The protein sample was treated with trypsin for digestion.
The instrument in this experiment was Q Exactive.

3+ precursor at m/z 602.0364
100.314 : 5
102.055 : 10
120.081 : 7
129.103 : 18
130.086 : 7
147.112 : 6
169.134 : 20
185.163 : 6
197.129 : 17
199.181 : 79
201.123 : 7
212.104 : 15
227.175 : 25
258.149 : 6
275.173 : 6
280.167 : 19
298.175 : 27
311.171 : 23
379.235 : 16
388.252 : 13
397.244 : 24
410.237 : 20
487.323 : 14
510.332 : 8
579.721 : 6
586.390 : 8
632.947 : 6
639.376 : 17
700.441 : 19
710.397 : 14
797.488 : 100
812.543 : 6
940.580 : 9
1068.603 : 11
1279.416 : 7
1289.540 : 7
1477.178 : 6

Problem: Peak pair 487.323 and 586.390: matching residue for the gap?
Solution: Observed 99.067, residue mass 99.068, matched to valine (V).

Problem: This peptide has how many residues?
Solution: The peptide has 17 residues.

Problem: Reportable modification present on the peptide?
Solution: No reportable modification.

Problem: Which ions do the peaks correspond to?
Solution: 102.055 [immonium E]; 129.103 [y1-H2O]; 130.086 [y1-NH3]; 147.112 [y1]; 169.134 [internal PV-CO]; 197.129 [internal PV]; 199.181 [a2]; 201.123 [internal VT]; 212.104 [internal PN]; 227.175 [b2]; 275.173 [y2]; 280.167 [internal PVT-H2O]; 298.175 [internal PVT]; 311.171 [internal PNV]; 388.252 [y3]; 397.244 [internal PVTV]; 410.237 [internal PNVV]; 487.323 [y4]; 586.390 [y5]; 797.488 [y7]; 1068.603 [y10]

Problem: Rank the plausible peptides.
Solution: LIPVTVIEAAPNVVLQK [99%]

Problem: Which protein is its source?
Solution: Large ribosomal subunit protein uL3 (rplC, P42920), residues 22 to 38.

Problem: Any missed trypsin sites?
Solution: There are none.

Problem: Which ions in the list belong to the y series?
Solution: y1, y2, y3, y4, y5, y7 and y10.

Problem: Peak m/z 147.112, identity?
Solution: m/z: 147.112 | Ion: y1 | Description: the last residue (K), charge 1+